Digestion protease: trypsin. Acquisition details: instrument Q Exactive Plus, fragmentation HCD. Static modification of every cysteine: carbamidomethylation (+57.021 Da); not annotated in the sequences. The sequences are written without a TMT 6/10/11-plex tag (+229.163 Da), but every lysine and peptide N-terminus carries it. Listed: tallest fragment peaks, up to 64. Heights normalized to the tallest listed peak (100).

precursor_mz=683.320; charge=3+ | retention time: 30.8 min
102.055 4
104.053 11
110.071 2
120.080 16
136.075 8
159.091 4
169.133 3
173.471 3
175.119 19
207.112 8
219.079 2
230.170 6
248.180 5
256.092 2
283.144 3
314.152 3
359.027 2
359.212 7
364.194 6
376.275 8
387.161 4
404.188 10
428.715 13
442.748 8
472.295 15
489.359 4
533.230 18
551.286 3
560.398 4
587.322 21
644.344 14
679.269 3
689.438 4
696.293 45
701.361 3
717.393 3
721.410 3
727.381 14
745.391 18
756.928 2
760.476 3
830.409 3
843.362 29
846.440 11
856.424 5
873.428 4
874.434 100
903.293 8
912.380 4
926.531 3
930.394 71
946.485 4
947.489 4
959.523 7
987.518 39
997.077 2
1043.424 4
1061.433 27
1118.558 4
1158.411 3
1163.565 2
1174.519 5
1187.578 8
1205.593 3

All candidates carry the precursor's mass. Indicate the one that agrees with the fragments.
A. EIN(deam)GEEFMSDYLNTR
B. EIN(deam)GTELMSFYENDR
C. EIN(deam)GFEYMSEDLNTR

B, namely EIN(deam)GTELMSFYENDR. How many b and y ions match? 5 for A, 17 for B and 5 for C.

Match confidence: 99%
Peaks accounted for: 102.06 Imm-E | 104.05 Imm-M | 120.08 Imm-F | 136.08 Imm-Y | 175.12 y1 | 219.08 int MS | 230.17 whole tag | 359.21 b1 | 387.16 y3-NH3 | 404.19 y3 | 472.30 b2 | 533.23 y4 | 587.32 b3 | 644.34 b4 | 679.27 y5-NH3 | 696.29 y5 | 717.39 a5 | 727.38 b5-H2O | 745.39 b5 | 843.36 y6 | 846.44 a6 | 856.42 b6-H2O | 874.43 b6 | 912.38 y7-H2O | 930.39 y7 | 959.52 a7 | 987.52 b7 | 1043.42 y8-H2O | 1061.43 y8 | 1118.56 b8 | 1174.52 y9 | 1187.58 b9-H2O | 1205.59 b9